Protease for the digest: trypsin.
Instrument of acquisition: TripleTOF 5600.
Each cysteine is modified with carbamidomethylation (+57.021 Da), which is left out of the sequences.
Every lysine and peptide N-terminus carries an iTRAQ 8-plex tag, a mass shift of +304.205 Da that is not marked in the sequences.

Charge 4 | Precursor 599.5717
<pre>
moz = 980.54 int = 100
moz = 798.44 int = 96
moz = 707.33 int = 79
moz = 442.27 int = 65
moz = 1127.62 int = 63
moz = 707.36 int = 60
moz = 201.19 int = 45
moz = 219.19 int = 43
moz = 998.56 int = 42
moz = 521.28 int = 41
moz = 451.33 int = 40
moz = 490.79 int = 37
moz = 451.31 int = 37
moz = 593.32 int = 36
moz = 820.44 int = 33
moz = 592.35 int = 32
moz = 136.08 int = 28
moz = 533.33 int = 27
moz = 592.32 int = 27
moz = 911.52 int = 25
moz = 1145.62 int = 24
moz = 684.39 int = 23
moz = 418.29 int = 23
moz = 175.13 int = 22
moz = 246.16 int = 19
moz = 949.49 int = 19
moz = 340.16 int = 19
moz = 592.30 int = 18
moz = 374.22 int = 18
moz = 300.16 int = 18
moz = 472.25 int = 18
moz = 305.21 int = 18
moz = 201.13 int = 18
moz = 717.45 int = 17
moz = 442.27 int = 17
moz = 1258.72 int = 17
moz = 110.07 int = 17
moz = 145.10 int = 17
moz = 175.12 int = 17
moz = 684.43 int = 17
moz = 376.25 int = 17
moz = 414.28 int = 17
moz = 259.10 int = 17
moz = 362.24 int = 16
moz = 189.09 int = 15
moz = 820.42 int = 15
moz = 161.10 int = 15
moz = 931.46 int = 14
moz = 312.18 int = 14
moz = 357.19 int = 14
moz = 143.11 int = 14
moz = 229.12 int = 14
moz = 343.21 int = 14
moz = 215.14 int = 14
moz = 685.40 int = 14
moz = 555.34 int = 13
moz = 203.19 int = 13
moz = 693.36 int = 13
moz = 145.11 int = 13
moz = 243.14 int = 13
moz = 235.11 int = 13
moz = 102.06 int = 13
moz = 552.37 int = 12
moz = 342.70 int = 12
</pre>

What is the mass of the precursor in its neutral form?
(m/z − 1.00728) × 4 = 2394.258 Da.

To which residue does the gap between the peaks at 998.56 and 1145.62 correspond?
The separation is 147.06, consistent with phenylalanine (F) at residue mass 147.07.

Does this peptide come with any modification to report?
None.

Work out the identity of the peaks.
y1 (175.12), y2 (246.16), y3 (374.22), y4 (521.28), y5 (592.32), y7 (820.42), y8 (949.49), b1 (442.27), b3 (684.39), b3(2+) (342.70), b4 (798.44), b5 (911.52), b6 (998.56), b7 (1145.62), b8 (1258.72), y3-NH3 (357.19), y8-H2O (931.46), b6-H2O (980.54), b7-H2O (1127.62), a1 (414.28), internal LDA (300.16), imm H (110.07), tag ion (305.21)

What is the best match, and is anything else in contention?
HLENISFLTSELDAFQAR, almost certain, 99%

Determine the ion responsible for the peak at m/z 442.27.
The ion at m/z 442.27 is b1, corresponding to the first residue (H), charge 1+.

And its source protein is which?
WIT1/2 N-terminal helical bundle domain-containing protein (Ahy_A03g016214, A0A445E2K3), residues 658 to 675; the same sequence is also encoded elsewhere (other genes: 1).

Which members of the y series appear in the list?
y1, y2, y3, y4, y5, y7 and y8.